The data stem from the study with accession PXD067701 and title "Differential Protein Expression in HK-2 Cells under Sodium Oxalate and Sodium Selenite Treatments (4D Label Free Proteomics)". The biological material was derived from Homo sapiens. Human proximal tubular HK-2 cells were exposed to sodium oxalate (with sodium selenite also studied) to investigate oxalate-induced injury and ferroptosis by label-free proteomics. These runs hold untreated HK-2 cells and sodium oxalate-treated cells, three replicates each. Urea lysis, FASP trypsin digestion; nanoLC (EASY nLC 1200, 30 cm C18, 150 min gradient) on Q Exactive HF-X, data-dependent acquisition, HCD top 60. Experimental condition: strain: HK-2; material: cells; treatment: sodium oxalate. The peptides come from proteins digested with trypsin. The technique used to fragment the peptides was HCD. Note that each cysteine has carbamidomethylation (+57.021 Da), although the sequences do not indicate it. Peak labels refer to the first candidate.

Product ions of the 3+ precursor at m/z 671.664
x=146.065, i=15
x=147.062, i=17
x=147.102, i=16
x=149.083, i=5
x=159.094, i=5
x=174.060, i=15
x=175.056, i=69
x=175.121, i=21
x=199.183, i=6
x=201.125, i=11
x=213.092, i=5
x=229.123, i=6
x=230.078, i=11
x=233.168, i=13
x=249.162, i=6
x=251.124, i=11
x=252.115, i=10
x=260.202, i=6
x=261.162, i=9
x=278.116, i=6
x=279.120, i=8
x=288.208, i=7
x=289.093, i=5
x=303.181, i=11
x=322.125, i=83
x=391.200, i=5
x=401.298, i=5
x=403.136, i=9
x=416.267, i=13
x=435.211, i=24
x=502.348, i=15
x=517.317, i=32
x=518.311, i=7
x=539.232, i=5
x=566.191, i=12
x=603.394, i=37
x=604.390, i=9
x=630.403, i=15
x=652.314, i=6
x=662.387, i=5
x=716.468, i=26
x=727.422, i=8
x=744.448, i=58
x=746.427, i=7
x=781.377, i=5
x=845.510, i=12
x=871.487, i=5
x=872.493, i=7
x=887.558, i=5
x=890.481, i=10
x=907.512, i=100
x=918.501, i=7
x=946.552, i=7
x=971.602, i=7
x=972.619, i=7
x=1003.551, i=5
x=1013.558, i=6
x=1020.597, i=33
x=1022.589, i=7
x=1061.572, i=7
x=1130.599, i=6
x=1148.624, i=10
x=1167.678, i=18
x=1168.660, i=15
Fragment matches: 603.394 [y5]; 716.468 [y6]; 175.121 [y1]; 146.065 [a1]; 174.060 [b1]; 845.510 [y7]; 566.191 [b4]; 1148.624 [y10]; 946.552 [y8]; 1061.572 [y9]; 288.208 [y2]; 1130.599 [y10-H2O]
First choice: [Acetyl]-MDNYADLSDTELTTLLR [confident, 99%]
Molecular formula: C85H137N21O33S
Explained intensity: 18%
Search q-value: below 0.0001
Protein match: Emerin (EMD, P50402)
Residues: 1-17
Measured neutral mass: 2011.970 Da
Residues the ladder does not order: D2-Y4, A5-L7, T13-L15